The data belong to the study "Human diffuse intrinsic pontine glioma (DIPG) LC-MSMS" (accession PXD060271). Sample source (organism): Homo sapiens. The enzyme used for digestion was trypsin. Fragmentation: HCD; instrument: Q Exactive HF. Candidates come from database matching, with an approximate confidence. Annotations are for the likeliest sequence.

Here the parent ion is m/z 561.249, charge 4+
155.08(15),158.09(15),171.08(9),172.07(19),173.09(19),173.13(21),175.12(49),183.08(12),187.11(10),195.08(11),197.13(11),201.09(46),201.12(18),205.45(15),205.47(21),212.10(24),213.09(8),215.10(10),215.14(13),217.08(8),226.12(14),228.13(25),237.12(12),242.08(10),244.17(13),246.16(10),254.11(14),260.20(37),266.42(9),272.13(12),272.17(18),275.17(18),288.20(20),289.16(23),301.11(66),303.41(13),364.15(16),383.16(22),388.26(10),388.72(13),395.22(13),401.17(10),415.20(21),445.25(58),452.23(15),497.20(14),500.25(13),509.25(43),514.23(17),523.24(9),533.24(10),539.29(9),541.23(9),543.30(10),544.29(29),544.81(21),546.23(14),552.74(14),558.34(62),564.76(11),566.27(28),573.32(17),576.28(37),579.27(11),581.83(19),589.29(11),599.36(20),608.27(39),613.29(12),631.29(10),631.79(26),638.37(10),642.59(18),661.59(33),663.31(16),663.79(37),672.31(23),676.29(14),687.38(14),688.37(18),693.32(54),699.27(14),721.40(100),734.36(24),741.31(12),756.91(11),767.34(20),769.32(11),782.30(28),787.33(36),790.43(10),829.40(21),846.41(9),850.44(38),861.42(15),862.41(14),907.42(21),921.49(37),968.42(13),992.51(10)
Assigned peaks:
175.12: y1+
608.27: y10++
663.79: y11-NH3++
782.30: b7-H2O+
672.31: y11++
514.23: y8++
158.09: y1-NH3+
862.41: y7-CH4SO+
699.27: b6+
395.22: y3-CH4SO+
564.76: y9++
Leading candidate: YGDSEFTVQSTTGHC[+71.0371]VHM[+15.9949]R
Estimated confidence: 0.90
Modified residues: propionamide on C15 and oxidation on M18
Elemental formula: C93H140N28O33S2
Explained intensity: 13%
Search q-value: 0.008
Protein match: Heterogeneous nuclear ribonucleoprotein F (HNRNPF, P52597)
Residues: 276-294
Neutral mass: 2240.967 Da